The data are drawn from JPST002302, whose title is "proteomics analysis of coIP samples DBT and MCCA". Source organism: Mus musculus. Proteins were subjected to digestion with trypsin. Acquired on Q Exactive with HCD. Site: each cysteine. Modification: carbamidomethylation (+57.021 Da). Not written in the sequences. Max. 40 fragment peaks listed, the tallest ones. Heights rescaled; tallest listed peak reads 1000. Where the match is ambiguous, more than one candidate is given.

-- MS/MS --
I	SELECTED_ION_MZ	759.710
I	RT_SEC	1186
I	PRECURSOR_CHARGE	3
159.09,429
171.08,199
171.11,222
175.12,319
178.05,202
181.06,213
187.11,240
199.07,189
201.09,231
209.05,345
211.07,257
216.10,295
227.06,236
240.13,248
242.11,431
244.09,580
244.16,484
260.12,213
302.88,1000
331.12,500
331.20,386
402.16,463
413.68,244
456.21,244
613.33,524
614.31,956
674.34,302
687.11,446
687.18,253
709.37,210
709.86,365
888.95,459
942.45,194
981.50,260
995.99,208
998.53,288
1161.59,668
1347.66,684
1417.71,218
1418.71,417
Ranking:
1. ASQDVSTAVAWYQQ[Deamidated]KPGQSPK | weak, 45%
2. ASQDVSTAVAWYQQKPGQ[Deamidated]SPK | weak, 45%
3. ASQDVSTAVAWYQ[Deamidated]QKPGQSPK | very weak, 10%
Organism: Mus musculus
Explained peaks, taking the likeliest candidate: 1347.66 = y11 | 1161.59 = y10 | 244.09 = int(QD) | 613.33 = y6 | 331.12 = int(SQD) | 244.16 = y2 | 402.16 = b4 | 888.95 = y16²⁺ | 242.11 = int(STA-H2O) | 159.09 = immonium W | 1418.71 = y12 | 331.20 = y3 | 709.86 = y12²⁺ | 674.34 = y11²⁺ | 216.10 = int(SQ) | 998.53 = y9 | 981.50 = y9-NH3 | 187.11 = int(VS) | 171.11 = int(AV) | 260.12 = int(STA) | 995.99 = y18²⁺